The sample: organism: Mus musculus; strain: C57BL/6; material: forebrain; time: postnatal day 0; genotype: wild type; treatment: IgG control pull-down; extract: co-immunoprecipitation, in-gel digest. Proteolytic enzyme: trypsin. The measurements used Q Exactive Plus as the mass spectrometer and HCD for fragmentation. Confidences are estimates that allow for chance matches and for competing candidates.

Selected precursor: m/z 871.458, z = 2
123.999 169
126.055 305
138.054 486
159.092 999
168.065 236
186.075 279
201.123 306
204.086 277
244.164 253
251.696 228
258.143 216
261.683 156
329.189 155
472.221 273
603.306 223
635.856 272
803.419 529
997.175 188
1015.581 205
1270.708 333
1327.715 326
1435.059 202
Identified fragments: y2 +PK 244.16, y6 603.31, y8 +TV 803.42, y10 +LV 1015.58, y13 +PGT 1270.71, y13^2+ 635.86, y14 +G 1327.72, b4 472.22, a2 201.12, immonium W 159.09
Sequences that fit:
1. DLWGPGTLVTVSSGQPK	90%
Modifications: none
Monoisotopic mass: 1740.9046 Da
Cleavages seen: 6 of 16
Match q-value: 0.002
Order not shown by the fragments: D1-W3, P5-T7, L8-V9, T10-V11, S12-Q15, P16-K17